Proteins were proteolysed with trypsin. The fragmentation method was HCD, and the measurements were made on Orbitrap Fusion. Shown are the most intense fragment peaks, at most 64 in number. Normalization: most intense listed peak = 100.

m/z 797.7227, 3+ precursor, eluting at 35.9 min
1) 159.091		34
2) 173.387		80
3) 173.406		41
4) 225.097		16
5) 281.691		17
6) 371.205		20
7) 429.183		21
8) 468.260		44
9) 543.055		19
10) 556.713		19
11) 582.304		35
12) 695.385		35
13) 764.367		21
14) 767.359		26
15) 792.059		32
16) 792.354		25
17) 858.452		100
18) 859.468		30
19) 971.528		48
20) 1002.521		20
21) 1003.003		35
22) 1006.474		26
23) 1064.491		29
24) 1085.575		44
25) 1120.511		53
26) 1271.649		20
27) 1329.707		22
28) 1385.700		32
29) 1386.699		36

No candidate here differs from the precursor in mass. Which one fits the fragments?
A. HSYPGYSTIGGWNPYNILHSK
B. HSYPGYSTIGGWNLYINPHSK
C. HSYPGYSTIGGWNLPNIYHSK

Answer: B (HSYPGYSTIGGWNLYINPHSK).

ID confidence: 99%
Marked peaks: 371.205: y3, 468.260: y4, 582.304: y5, 695.385: y6, 858.452: y7, 971.528: y8, 1085.575: y9, 1271.649: y10, 1385.700: y12, 1002.521: y18²⁺, 225.097: b2, 1006.474: b9, 1120.511: b11, 767.359: b14²⁺, 792.059: parent-NH3³⁺, 159.091: W immonium, 1386.699: y12 13C